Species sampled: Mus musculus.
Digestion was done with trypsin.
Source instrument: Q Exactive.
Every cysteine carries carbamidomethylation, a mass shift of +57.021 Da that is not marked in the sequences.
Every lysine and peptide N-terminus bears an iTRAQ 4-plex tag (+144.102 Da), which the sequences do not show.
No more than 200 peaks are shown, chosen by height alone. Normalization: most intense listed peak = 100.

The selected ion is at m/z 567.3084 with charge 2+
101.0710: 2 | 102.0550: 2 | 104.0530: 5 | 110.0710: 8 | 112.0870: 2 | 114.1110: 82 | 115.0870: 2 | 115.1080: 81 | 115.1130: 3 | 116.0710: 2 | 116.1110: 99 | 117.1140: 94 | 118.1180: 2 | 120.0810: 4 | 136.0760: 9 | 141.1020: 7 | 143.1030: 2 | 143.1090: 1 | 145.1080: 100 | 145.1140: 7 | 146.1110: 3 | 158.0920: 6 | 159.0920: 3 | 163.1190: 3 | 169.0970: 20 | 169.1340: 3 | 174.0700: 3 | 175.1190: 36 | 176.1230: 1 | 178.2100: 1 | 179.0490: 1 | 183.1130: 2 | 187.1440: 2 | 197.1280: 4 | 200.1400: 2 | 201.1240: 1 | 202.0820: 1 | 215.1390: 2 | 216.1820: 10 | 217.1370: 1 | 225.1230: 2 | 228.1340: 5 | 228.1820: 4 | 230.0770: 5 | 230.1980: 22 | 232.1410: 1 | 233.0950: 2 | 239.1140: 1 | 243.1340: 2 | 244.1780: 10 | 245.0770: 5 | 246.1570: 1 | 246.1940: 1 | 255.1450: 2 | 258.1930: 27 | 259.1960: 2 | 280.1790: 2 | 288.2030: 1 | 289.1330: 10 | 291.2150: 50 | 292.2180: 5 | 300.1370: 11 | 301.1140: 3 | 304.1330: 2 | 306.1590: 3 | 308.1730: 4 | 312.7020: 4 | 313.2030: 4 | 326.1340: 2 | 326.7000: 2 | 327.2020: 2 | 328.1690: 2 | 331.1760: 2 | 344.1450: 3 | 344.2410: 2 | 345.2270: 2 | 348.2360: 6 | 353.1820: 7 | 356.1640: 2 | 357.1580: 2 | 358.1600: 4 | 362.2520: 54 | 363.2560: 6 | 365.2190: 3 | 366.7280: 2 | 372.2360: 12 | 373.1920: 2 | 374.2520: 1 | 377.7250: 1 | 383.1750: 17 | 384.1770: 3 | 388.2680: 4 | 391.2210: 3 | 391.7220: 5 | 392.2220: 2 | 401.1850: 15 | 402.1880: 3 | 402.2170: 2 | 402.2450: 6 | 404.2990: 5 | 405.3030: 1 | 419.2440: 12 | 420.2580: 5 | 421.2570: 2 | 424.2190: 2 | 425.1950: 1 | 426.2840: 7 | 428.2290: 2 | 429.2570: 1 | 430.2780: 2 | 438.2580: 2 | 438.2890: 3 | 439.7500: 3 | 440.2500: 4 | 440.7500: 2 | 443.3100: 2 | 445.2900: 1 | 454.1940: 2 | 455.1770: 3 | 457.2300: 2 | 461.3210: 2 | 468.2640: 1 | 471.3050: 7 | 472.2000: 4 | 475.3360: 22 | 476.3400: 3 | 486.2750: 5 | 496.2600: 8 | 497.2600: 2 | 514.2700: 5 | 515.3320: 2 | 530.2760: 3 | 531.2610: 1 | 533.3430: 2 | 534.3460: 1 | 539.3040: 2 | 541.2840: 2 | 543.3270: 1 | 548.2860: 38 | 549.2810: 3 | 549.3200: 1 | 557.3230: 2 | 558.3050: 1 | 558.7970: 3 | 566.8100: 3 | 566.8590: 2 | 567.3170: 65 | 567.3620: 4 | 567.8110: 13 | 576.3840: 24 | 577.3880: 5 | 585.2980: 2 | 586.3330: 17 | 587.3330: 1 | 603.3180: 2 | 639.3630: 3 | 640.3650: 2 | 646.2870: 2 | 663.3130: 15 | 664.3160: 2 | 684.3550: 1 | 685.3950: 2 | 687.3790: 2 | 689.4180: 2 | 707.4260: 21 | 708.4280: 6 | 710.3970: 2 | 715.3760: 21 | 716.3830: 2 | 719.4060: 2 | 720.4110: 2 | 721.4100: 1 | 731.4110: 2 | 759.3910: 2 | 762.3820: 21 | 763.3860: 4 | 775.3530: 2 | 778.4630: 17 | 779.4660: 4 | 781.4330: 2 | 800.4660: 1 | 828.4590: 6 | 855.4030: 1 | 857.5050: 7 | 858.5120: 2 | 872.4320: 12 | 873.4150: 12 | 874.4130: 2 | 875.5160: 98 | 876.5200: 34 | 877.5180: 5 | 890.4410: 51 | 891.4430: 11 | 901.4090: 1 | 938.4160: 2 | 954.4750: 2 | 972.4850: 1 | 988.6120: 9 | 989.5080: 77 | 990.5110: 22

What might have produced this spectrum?
VQVDELMR (99%)

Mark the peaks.
- 145.1080: tag ion
- 116.1110: reporter ion
- 117.1140: reporter ion
- 114.1110: reporter ion
- 115.1080: reporter ion
- 890.4410: y7
- 548.2860: y4
- 175.1190: y1
- 715.3760: b5
- 762.3820: y6
- 586.3330: b4
- 663.3130: y5
- 372.2360: b2
- 419.2440: y3
- 873.4150: y7-NH3
- 872.4320: y7-H2O
- 891.4430: y7 iso1
- 289.1330: y2-NH3
- 244.1780: b1
- 216.1820: a1
- 471.3050: b3
- 158.0920: y1-NH3
- 828.4590: b6
- 104.0530: Imm-M
- 358.1600: int DEL
- 763.3860: y6 iso1
- 558.7970: parent-NH3^2+
- 115.1130: reporter ion
- 344.1450: int VDE
- 306.1590: y2
- 146.1110: tag ion iso1
- 530.2760: y4-H2O
- 102.0550: Imm-E
- 687.3790: a5
- 402.2170: y3-NH3
- 101.0710: Imm-Q
- 716.3830: b5 iso1
- 344.2410: a2
- 118.1180: reporter ion iso1
- 646.2870: y5-NH3
- 874.4130: y7-NH3 iso1
- 664.3160: y5 iso1
- 112.0870: Imm-R-NH3
- 457.2300: int VDEL
- 443.3100: a3
- 326.1340: int VDE-H2O
- 176.1230: y1 iso1
- 800.4660: a6
- 558.3050: parent-H2O^2+
- 531.2610: y4-NH3
- 587.3330: b4 iso1

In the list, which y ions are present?
y1, y2, y3, y4, y5, y6 and y7.

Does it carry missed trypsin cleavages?
Zero missed sites.